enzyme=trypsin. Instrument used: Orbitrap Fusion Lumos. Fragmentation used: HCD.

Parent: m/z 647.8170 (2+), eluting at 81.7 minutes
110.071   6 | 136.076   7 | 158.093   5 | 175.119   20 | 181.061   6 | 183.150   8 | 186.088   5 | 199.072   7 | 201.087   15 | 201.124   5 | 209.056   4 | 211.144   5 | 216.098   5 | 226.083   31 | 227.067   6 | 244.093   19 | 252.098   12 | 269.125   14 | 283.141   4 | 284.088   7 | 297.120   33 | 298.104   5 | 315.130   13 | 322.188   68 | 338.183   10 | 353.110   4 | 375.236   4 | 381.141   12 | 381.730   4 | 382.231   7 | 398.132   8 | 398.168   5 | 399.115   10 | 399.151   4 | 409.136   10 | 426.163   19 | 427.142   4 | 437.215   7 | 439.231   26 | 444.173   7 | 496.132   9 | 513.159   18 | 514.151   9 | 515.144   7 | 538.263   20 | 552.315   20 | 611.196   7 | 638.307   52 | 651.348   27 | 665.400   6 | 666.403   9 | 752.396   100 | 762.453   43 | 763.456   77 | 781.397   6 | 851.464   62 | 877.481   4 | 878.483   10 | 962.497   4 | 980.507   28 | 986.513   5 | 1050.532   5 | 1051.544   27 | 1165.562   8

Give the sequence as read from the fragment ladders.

The neutral mass is 1293.619 Da for the 2+ precursor at m/z 647.8170.

y ions: C-terminus first, starting mass water plus a proton (19.018):
y1 175.119: +156.101 = R
y2 322.188: +147.069 = F
y3 437.215: +115.027 = D
y4 538.263: +101.048 = T
y5 651.348: +113.085 = L/I
y6 752.396: +101.048 = T
y7 851.464: +99.068 = V
y8 980.507: +129.043 = E
y9 1051.544: +71.037 = A
Step from the final y ion to the whole peptide (MH+): 243.08 = a gap that could be D + Q, or E + N, or G + W

b-ion series, N-terminus onward, starting at 1.007 (a proton):
b2 244.093: +243.086 = a gap that could be D + Q, or E + N, or G + W
b3 315.130: +71.037 = A
b4 444.173: +129.043 = E

Combined: (243.086 Da)AEVTLTDFR. These steps give only the mass of each gap. Any L could be I.

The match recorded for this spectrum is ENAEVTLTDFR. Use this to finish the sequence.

243.086 = EN (calculated 243.086)
The peptide's calculated mass is 1293.620 Da.

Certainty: 99%
Interpreted peaks:
m/z 175.119: y1
m/z 322.188: y2
m/z 437.215: y3
m/z 538.263: y4
m/z 651.348: y5
m/z 752.396: y6
m/z 851.464: y7
m/z 980.507: y8
m/z 1051.544: y9
m/z 244.093: b2
m/z 315.130: b3
m/z 444.173: b4
m/z 158.093: y1-NH3
m/z 962.497: y8-H2O
m/z 226.083: b2-H2O
m/z 227.067: b2-NH3
m/z 297.120: b3-H2O
m/z 298.104: b3-NH3
m/z 426.163: b4-H2O
m/z 216.098: a2
m/z 186.088: int(NA)
m/z 201.087: int(AE)
m/z 201.124: int(VT)